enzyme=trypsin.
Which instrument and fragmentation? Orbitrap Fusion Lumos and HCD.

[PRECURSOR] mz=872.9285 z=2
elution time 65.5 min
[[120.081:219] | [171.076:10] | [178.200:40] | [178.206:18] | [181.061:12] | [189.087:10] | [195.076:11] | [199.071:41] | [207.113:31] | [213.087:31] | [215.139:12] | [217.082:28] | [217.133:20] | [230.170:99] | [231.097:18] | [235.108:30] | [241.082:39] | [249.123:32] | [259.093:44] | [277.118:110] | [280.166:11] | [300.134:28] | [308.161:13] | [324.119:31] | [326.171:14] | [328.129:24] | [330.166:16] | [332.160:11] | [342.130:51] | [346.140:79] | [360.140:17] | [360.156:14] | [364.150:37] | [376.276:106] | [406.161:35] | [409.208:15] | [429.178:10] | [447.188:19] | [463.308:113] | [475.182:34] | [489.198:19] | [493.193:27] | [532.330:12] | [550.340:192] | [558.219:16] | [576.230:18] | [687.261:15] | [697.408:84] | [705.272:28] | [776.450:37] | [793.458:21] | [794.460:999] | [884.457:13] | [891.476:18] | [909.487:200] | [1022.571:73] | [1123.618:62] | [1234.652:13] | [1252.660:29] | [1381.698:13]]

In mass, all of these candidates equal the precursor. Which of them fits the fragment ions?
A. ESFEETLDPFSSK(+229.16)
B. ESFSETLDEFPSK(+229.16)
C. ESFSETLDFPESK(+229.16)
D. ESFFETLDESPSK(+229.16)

Option A. b and y ions matched to peaks: 13 for A, 5 for B, 5 for C and 8 for D.

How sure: high
Annotated peaks: y5+ at 794.46 | imm(F) at 120.08 | y6+ at 909.49 | y3+ at 550.34 | y2+ at 463.31 | int FE at 277.12 | y1+ at 376.28 | cleaved tag at 230.17 | y4+ at 697.41 | b3-H2O+ at 346.14 | y7+ at 1022.57 | y8+ at 1123.62 | int EET-H2O at 342.13 | int EE at 259.09 | b2-H2O+ at 199.07 | int EE-H2O at 241.08 | y5-H2O+ at 776.45 | b3+ at 364.15 | int FEE at 406.16 | b4-H2O+ at 475.18 | int FE-CO at 249.12 | int SF-CO at 207.11 | int DP at 213.09 | int SF at 235.11 | y9+ at 1252.66 | b2+ at 217.08 | b6-H2O+ at 705.27 | b4+ at 493.19 | int DPFS at 447.19 | int ET at 231.10 | y6-H2O+ at 891.48 | int EET at 360.14 | int TLD at 330.17 | int DPF at 360.16 | int LDP at 326.17 | y10+ at 1381.70 | y9-H2O+ at 1234.65 | y3-H2O+ at 532.33 | int TL at 215.14 | int PFS at 332.16 | a2+ at 189.09